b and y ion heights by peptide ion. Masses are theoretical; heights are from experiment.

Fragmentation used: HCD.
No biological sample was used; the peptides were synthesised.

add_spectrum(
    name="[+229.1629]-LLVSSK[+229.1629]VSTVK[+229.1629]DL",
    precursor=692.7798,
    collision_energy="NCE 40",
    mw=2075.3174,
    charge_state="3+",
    masses=np.array([343.254,456.338,543.868,555.407,593.402,604.387,636.918,642.439,674.434,687.442,703.455,717.950,729.471,736.976,761.466,804.503,811.000,867.542,891.535,990.603,1086.729,1185.797,1272.829,1434.893,1521.925]),
    heights=np.array([999,809,270,370,130,290,150,140,60,180,120,70,70,110,260,130,210,280,330,140,30,40,20,20,30]),
    annotation=["b_1","b_2","b_6 2+","b_3","b_7 2+","y_3","b_8 2+","b_4","y_8 2+","b_9 2+","y_4","y_9 2+","b_5","b_10 2+","y_10 2+","y_5","y_11 2+","y_12 2+","y_6","y_7","b_6","b_7","b_8","y_9","y_10"]
)

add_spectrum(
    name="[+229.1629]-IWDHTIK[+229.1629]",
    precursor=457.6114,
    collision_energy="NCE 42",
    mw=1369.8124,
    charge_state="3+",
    masses=np.array([343.254,376.276,391.213,441.737,489.360,529.334,590.407,644.361,781.419]),
    heights=np.array([579,849,90,10,430,180,210,999,20]),
    annotation=["b_1","y_1","b_4 2+","b_5 2+","y_2","b_2","y_3","b_3","b_4"]
)

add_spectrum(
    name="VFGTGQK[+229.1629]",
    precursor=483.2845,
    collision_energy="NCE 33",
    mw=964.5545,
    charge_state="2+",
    masses=np.array([247.144,304.166,331.705,376.276,433.750,504.334,561.356,662.403,719.425]),
    heights=np.array([210,80,30,999,110,180,430,150,669]),
    annotation=["b_2","b_3","y_4 2+","y_1","y_6 2+","y_2","y_3","y_4","y_5"]
)

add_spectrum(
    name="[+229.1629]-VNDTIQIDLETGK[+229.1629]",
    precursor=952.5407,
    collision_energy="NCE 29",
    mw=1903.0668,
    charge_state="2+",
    masses=np.array([329.239,376.276,433.297,443.282,534.345,558.308,659.356,663.387,772.440,776.472,891.498,900.499,1004.583,1013.583,1128.610,1132.641,1241.694,1245.725,1346.773,1370.736,1461.800,1471.784,1528.806,1575.843]),
    heights=np.array([310,679,180,100,370,999,210,160,320,659,410,270,260,310,599,360,120,90,629,240,40,40,160,220]),
    annotation=["b_1","y_1","y_2","b_2","y_3","b_3","b_4","y_4","b_5","y_5","y_6","b_6","y_7","b_7","b_8","y_8","b_9","y_9","y_10","b_10","y_11","b_11","b_12","y_12"]
)

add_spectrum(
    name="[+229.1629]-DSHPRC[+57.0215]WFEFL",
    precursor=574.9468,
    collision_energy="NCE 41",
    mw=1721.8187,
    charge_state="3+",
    masses=np.array([132.102,279.170,285.148,345.197,411.725,432.229,491.740,569.288,584.780,658.314,722.835,796.369]),
    heights=np.array([619,509,130,769,460,549,529,799,929,709,999,70]),
    annotation=["y_1","y_2","b_3 2+","b_1","b_5 2+","b_2","b_6 2+","b_3","b_7 2+","b_8 2+","b_9 2+","b_10 2+"]
)

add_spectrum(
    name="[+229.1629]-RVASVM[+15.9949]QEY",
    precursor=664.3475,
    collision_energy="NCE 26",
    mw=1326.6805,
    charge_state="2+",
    masses=np.array([182.081,311.124,371.742,386.271,439.182,445.260,485.340,509.289,556.377,573.811,586.218,643.409,742.477,889.513,1017.571,1146.614]),
    heights=np.array([90,40,30,30,40,100,20,200,60,999,50,40,130,150,80,30]),
    annotation=["y_1","y_2","b_5 2+","b_1","y_3","b_6 2+","b_2","b_7 2+","b_3","b_8 2+","y_4","b_4","b_5","b_6","b_7","b_8"]
)

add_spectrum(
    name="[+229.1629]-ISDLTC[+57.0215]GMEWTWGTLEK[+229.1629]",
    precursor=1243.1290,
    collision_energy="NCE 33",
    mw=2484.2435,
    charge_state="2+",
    masses=np.array([343.254,376.276,430.286,505.318,545.313,618.402,658.397,719.450,759.445,776.472,919.476,962.551,976.497,1063.599,1107.538,1236.580,1249.678,1378.720,1422.660,1566.782]),
    heights=np.array([380,666,143,285,999,190,285,190,238,476,143,285,95,238,143,238,143,95,95,48]),
    annotation=["b_1","y_1","b_2","y_2","b_3","y_3","b_4","y_4","b_5","y_5","b_6","y_6","b_7","y_7","b_8","b_9","y_8","y_9","b_10","y_11"]
)

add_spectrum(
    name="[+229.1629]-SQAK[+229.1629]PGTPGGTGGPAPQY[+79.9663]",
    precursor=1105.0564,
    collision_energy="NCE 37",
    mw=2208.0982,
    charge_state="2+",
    masses=np.array([317.202,390.106,445.261,487.159,516.298,558.196,655.249,670.390,712.270,749.425,777.936,826.462,861.981,873.556,974.536,1027.630,1081.435,1128.678,1554.864]),
    heights=np.array([30,120,60,999,80,30,50,40,30,60,320,30,160,410,50,40,30,160,50]),
    annotation=["b_1","y_2","b_2","y_3","b_3","y_4","y_5","b_10 2+","y_6","b_12 2+","b_13 2+","b_14 2+","b_15 2+","b_4","b_17 2+","b_6","y_11","b_7","b_13"]
)

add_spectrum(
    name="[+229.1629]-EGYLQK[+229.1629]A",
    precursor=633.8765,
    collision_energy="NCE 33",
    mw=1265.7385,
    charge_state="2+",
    masses=np.array([359.213,416.234,447.313,575.371,579.298,589.353,688.456,692.382,820.440,851.519,908.540]),
    heights=np.array([629,210,400,599,470,999,440,440,290,150,749]),
    annotation=["b_1","b_2","y_2","y_3","b_3","b_6 2+","y_4","b_4","b_5","y_5","y_6"]
)

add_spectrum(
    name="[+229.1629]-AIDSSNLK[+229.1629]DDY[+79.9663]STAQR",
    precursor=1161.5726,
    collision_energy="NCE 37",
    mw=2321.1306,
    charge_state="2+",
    masses=np.array([175.119,301.207,303.178,374.215,414.291,475.262,529.318,562.294,616.350,644.387,696.822,701.901,703.382,753.364,759.414,805.324,810.385,817.425,897.417,920.351,930.509,954.931,1035.378,1074.517,1287.767,1392.636,1402.794,1517.821,1619.763,1793.827,1908.854]),
    heights=np.array([529,559,120,140,270,70,999,70,130,30,30,120,70,60,150,589,30,200,310,480,110,70,100,120,90,50,230,210,50,110,40]),
    annotation=["y_1","b_1","y_2","y_3","b_2","y_4","b_3","y_5","b_4","b_8 2+","y_9 2+","b_9 2+","b_5","y_10 2+","b_10 2+","y_6","y_11 2+","b_6","y_13 2+","y_7","b_7","y_14 2+","y_8","b_15 2+","b_8","y_9","b_9","b_10","y_11","y_13","y_14"]
)

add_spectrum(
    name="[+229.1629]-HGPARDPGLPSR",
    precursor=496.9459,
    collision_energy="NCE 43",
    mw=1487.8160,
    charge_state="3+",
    masses=np.array([175.119,184.118,262.151,296.674,313.685,359.204,367.229,374.724,424.251,432.238,472.288,509.275,529.309,533.294,561.804,565.817,592.340,626.362,657.859,741.389,863.469]),
    heights=np.array([470,50,20,40,30,190,160,80,210,220,30,180,130,30,80,120,40,999,30,30,30]),
    annotation=["y_1","b_1 2+","y_2","b_4 2+","y_6 2+","y_3","b_1","b_5 2+","b_2","b_6 2+","y_4","b_8 2+","y_5","y_10 2+","y_11 2+","b_9 2+","b_4","y_6","b_11 2+","y_7","b_6"]
)